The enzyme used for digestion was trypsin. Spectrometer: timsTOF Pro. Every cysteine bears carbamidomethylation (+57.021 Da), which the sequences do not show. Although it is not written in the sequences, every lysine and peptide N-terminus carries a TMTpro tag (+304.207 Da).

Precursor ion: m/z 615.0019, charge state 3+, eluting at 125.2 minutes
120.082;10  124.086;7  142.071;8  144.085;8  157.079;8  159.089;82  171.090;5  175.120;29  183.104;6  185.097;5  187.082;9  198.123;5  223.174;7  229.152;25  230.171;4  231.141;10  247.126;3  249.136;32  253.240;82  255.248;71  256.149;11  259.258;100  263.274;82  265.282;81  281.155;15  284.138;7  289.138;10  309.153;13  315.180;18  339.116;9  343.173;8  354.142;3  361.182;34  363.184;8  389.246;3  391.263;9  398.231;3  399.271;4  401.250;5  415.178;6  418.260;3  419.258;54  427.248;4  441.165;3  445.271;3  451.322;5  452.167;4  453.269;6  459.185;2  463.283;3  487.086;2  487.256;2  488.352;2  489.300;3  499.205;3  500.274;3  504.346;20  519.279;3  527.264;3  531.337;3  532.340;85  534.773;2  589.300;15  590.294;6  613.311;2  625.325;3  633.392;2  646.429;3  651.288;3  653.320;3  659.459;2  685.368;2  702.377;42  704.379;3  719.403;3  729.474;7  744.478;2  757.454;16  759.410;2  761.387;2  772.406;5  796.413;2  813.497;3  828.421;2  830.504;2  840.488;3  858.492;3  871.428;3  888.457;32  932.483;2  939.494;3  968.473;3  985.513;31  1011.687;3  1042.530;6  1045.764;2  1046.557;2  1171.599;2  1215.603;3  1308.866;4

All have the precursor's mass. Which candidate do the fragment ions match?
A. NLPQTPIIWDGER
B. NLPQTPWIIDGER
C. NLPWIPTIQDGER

B fits best.

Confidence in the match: secure
Peak identities:
  175.120 y1
  361.182 y3
  589.300 y5
  702.377 y6
  888.457 y7
  985.513 y8
  419.258 b1
  532.340 b2
  757.454 b4
  858.492 b5
  343.173 y3-H2O
  459.185 y4-NH3
  871.428 y7-NH3
  968.473 y8-NH3
  534.773 y9-H2O^2+
  704.379 y12-NH3^2+
  840.488 b5-H2O
  391.263 a1
  504.346 a2
  830.504 a5
  159.089 imm. W